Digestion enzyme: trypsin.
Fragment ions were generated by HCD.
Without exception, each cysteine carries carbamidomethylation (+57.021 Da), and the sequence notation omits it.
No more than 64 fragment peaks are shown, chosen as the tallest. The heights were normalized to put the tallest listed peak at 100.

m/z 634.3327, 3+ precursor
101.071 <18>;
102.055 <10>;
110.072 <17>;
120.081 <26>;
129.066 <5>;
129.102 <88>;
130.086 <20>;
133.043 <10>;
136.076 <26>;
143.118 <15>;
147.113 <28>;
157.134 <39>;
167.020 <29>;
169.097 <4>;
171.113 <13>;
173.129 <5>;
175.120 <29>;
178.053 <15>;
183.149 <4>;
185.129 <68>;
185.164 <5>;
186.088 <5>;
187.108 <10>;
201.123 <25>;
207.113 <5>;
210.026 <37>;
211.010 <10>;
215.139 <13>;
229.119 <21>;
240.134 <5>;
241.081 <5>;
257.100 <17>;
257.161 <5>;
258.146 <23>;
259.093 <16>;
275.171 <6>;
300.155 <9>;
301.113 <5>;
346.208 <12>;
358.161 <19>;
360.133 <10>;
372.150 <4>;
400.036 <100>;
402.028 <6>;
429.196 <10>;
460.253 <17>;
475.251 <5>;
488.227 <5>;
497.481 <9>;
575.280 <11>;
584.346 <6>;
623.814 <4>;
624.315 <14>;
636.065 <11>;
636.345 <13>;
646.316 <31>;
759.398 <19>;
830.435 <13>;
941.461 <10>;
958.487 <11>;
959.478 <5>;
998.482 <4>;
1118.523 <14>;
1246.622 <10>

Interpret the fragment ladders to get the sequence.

The precursor ion at m/z 634.3327 carries charge 3+, so its neutral mass is 1899.976 Da.

From the C-terminus, the y series, with water plus one proton (19.018) as its origin:
y1 147.113: +128.095 = K
y2 275.171: +128.058 = Q
y3 346.208: +71.037 = A
y4 460.253: +114.045 = N
y5 575.280: +115.027 = D
y6 646.316: +71.036 = A
y7 759.398: +113.082 = L/I
y8 830.435: +71.037 = A
y9 958.487: +128.052 = Q
y10 1118.523: +160.036 = C(+57.02)
y11 1246.622: +128.099 = K
What is left from the last y ion to MH+: 654.36 = unidentified residues

Result: [654.36 Da]KCQALADNAQK, incomplete where a mass is shown. L is written for L/I.

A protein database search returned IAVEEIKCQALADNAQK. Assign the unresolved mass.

IAVEEI weighs 654.359, for the gap of 654.36.
Whole peptide: calculated 1899.972 Da, measured 1899.976.

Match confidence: near certain
Fragment matches: 101.071 (Imm-Q) | 102.055 (Imm-E) | 129.102 (y1-H2O) | 130.086 (y1-NH3) | 133.043 (Imm-C(cam)) | 147.113 (y1) | 157.134 (a2) | 185.129 (b2) | 257.161 (y2-H2O) | 258.146 (y2-NH3) | 275.171 (y2) | 300.155 (AVE internal) | 301.113 (ADN internal) | 346.208 (y3) | 358.161 (VEE internal) | 360.133 (CQA internal) | 372.150 (ADNA internal) | 429.196 (AVEE internal) | 460.253 (y4) | 488.227 (KCQA internal) | 575.280 (y5) | 623.814 (y11(2+)) | 646.316 (y6) | 759.398 (y7) | 830.435 (y8) | 941.461 (y9-NH3) | 958.487 (y9) | 1118.523 (y10) | 1246.622 (y11)